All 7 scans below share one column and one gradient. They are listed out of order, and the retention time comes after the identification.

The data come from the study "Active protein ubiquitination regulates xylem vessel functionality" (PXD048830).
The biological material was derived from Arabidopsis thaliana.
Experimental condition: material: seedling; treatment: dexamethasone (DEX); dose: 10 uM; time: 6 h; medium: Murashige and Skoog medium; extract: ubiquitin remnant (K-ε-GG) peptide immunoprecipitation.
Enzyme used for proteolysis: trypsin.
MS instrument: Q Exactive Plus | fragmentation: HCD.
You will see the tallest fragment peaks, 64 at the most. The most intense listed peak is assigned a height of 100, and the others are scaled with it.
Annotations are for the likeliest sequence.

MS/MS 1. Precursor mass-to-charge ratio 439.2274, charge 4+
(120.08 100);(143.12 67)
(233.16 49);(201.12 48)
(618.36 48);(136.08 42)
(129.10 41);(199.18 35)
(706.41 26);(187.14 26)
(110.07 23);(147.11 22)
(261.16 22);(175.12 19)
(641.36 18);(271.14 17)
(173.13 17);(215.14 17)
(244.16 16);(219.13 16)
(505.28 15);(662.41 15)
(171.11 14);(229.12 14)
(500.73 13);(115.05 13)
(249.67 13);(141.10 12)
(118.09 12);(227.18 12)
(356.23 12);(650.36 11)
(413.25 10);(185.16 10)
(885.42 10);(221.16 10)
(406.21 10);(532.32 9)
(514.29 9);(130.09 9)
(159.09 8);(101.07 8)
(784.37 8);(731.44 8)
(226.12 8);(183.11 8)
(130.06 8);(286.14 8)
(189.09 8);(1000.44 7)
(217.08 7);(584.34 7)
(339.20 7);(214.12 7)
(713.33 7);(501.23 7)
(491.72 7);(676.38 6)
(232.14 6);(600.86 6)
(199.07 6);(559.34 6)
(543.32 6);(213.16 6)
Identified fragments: imm(H) = 110.07, y(1) = 118.09, imm(Y) = 136.08, y(2)-H2O = 201.12, y(2) = 219.13, internal-GLD = 286.14, b(2)-NH3 = 339.20, b(2) = 356.23, b(3) = 413.25, y(9)-H2O++ = 491.72, y(9)++ = 500.73, b(5) = 641.36, y(6) = 713.33, y(7) = 784.37, y(8) = 885.42, y(9) = 1000.44
First choice: LK[GG]GLDIDTAGHHYTV (near certain, 99%)
RT: 53.7 min

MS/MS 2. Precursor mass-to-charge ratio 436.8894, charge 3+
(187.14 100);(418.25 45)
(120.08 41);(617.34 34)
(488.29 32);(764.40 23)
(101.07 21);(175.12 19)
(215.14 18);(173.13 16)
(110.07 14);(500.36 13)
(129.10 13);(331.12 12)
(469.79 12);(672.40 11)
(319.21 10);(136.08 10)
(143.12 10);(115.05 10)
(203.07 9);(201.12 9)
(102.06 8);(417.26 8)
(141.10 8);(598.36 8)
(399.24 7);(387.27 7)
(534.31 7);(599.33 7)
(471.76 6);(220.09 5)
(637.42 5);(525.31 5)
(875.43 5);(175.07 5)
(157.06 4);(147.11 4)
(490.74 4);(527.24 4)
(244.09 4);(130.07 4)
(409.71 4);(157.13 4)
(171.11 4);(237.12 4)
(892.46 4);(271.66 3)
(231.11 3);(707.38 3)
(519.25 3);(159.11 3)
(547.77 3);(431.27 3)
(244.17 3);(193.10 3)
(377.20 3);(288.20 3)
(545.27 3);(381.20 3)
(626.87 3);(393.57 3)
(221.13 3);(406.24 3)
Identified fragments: imm(Q) = 101.07, imm(E) = 102.06, imm(F) = 120.08, internal-LS-CO = 173.13, internal-SD-CO = 175.07, y(1) = 175.12, a(2) = 187.14, internal-LS = 201.12, internal-SD = 203.07, b(2) = 215.14, internal-DQ = 244.09, internal-SDQ = 331.12, y(2) = 417.26, y(3) = 488.29, b(5)-H2O = 527.24, y(8)++ = 547.77, y(4)-H2O = 599.33, y(4) = 617.34, y(5) = 764.40, y(6)-NH3 = 875.43, y(6) = 892.46
First choice: TLSDQFEAK[GG]R (near certain, 99%)
RT: 29.7 min

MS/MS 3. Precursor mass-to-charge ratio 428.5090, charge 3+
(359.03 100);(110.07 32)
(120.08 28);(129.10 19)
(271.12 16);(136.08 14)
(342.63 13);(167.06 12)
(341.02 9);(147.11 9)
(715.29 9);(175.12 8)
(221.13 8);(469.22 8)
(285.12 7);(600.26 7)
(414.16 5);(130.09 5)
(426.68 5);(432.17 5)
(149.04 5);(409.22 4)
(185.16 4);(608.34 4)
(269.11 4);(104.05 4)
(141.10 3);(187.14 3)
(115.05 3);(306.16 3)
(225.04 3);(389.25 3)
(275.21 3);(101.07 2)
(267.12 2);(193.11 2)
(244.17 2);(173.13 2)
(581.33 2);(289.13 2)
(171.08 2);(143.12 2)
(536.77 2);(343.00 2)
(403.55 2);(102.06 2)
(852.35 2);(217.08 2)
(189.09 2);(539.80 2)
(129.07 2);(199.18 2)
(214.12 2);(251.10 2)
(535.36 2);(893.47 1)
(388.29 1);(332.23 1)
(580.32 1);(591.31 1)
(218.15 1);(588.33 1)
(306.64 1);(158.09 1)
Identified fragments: imm(M) = 104.05, imm(H) = 110.07, imm(Y) = 136.08, y(1)-NH3 = 158.09, y(1) = 175.12, b(2) = 269.11, b(4)++ = 285.12, y(2)-NH3 = 289.13, y(2) = 306.16, b(5)++ = 342.63, b(3)-H2O = 414.16, y(6)++ = 426.68, b(3) = 432.17, y(3) = 469.22, y(4) = 600.26, y(5) = 715.29, y(6) = 852.35
First choice: HMYHDMYMR (near certain, 99%)
RT: 24.9 min

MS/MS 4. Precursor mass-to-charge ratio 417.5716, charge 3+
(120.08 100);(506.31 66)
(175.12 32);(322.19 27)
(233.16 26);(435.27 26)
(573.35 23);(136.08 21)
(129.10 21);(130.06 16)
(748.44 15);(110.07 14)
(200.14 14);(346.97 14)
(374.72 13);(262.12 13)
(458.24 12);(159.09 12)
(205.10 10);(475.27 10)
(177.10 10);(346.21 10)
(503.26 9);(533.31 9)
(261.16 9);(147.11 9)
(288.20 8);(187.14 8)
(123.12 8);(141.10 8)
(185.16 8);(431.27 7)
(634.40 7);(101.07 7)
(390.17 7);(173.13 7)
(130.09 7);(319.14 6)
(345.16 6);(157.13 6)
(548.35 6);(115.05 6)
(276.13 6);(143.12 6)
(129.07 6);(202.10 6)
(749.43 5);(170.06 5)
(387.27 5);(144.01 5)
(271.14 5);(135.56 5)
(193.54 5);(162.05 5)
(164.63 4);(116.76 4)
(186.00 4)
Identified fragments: a(2) = 101.07, imm(F) = 120.08, b(2) = 129.07, y(1) = 175.12, internal-GF-CO = 177.10, internal-GF = 205.10, internal-LF-CO = 233.16, internal-LF = 261.16, internal-FN = 262.12, b(3) = 276.13, internal-GFN = 319.14, y(2) = 322.19, y(5)++ = 374.72, b(4) = 390.17, y(6)++ = 431.27, y(3) = 435.27, b(5) = 503.26, y(4) = 506.31, y(5) = 748.44
First choice: AGFNIK[GG]ALFR (near certain, 99%)
RT: 76.3 min

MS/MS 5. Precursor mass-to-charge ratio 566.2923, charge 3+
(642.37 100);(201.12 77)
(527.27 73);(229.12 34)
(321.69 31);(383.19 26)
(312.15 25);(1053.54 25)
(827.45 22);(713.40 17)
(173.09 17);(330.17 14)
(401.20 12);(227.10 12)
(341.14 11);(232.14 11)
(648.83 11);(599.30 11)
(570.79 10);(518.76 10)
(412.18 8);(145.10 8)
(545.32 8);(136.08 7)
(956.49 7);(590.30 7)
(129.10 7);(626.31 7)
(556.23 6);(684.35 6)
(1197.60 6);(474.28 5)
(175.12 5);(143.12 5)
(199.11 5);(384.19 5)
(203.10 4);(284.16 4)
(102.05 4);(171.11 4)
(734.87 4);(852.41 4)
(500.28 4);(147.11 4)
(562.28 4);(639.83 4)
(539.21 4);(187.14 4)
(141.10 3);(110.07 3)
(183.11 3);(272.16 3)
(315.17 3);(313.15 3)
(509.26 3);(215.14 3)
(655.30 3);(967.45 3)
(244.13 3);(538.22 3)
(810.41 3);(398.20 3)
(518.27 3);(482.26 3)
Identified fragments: imm(E) = 102.05, internal-AV-CO = 143.12, internal-TA-CO = 145.10, internal-AV = 171.11, internal-TA = 173.09, y(1) = 175.12, internal-LT-CO = 187.14, internal-PE-CO = 199.11, a(2) = 201.12, internal-LT = 215.14, internal-PE = 227.10, b(2) = 229.12, y(2) = 232.14, internal-VGS = 244.13, internal-TAV = 272.16, b(3)-H2O = 312.15, internal-AVGS = 315.17, y(5)++ = 321.69, b(3) = 330.17, internal-PEN = 341.14, b(4)-H2O = 383.19, b(4) = 401.20, internal-PENA = 412.18, y(3) = 474.28, b(5)-H2O = 482.26, y(9)-H2O++ = 518.27, y(9)-NH3++ = 518.76, y(9)++ = 527.27, y(4) = 545.32, y(10)-NH3++ = 562.28, y(10)++ = 570.79, y(11)-H2O++ = 590.30, y(11)++ = 599.30, b(7)-H2O = 626.31, y(12)-H2O++ = 639.83, y(5) = 642.37, y(12)++ = 648.83, y(13)++ = 684.35, y(6) = 713.40, y(14)++ = 734.87, y(7) = 827.45, b(9)-H2O = 852.41, y(8) = 956.49, y(9) = 1053.54, y(11) = 1197.60
First choice: DLTAVGSPENAPAK[GG]GR (near certain, 99%)
RT: 32.8 min

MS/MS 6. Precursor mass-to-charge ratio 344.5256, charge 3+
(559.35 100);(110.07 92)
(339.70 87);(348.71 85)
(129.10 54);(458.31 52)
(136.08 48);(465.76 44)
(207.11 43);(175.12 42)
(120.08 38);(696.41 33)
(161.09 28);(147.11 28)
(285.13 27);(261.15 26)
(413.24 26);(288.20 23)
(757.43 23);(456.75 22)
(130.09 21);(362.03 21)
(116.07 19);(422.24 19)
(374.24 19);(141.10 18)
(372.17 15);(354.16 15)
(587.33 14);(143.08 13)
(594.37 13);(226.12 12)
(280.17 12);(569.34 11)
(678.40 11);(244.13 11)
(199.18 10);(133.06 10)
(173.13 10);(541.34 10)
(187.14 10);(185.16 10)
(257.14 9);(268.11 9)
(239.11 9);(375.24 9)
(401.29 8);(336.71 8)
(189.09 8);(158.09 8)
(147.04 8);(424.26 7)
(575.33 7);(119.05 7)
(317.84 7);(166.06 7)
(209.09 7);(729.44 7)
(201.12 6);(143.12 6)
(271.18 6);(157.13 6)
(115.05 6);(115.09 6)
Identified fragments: imm(H) = 110.07, imm(F) = 120.08, y(1)-NH3 = 158.09, a(2) = 161.09, y(1) = 175.12, b(2) = 189.09, internal-HT = 239.11, internal-FH-CO = 257.14, y(2)-NH3 = 271.18, internal-FH = 285.13, y(2) = 288.20, y(6)-H2O++ = 339.70, y(6)++ = 348.71, internal-SFH-H2O = 354.16, internal-SFH = 372.17, y(3) = 401.29, y(7)-H2O++ = 413.24, y(7)++ = 422.24, y(8)-H2O++ = 456.75, y(4) = 458.31, y(8)++ = 465.76, y(5)-H2O = 541.34, y(5) = 559.35, y(6)-H2O = 678.40, y(6) = 696.41
First choice: TSFHTGLLR (near certain, 99%)
RT: 33.4 min

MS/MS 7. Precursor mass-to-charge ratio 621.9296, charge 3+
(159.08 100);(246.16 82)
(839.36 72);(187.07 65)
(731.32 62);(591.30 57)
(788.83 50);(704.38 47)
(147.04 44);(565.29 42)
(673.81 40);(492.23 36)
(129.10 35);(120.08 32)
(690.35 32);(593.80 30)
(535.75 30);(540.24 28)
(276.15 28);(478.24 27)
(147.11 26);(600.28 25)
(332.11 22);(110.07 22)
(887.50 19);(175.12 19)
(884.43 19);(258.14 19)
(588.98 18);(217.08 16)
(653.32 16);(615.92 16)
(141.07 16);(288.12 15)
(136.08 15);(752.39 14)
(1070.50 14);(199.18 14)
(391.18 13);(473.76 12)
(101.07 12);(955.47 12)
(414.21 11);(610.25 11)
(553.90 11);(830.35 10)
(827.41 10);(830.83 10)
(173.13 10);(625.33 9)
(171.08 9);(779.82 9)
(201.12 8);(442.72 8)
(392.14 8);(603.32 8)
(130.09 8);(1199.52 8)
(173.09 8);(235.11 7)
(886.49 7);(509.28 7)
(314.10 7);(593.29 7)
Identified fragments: imm(H) = 110.07, imm(F) = 120.08, a(2) = 159.08, internal-AT = 173.09, y(1) = 175.12, b(2) = 187.07, internal-TD = 217.08, y(2) = 246.16, b(3) = 288.12, internal-TDD-H2O = 314.10, internal-TDD = 332.11, internal-DFE = 392.14, y(6)++ = 414.21, y(7)++ = 442.72, y(8)++ = 478.24, y(9)++ = 535.75, y(10)++ = 600.28, y(4) = 603.32, precursor-H2O+++ = 615.92, y(11)++ = 673.81, y(5) = 690.35, y(12)++ = 731.32, y(13)-H2O++ = 779.82, y(13)++ = 788.83, y(6) = 827.41, y(14)-H2O++ = 830.35, y(14)-NH3++ = 830.83, y(14)++ = 839.36, y(7) = 884.43, y(8) = 955.47, y(9) = 1070.50, y(10) = 1199.52
First choice: DATDDFEDAGHSK[GG]DAR (near certain, 99%)
RT: 27.8 min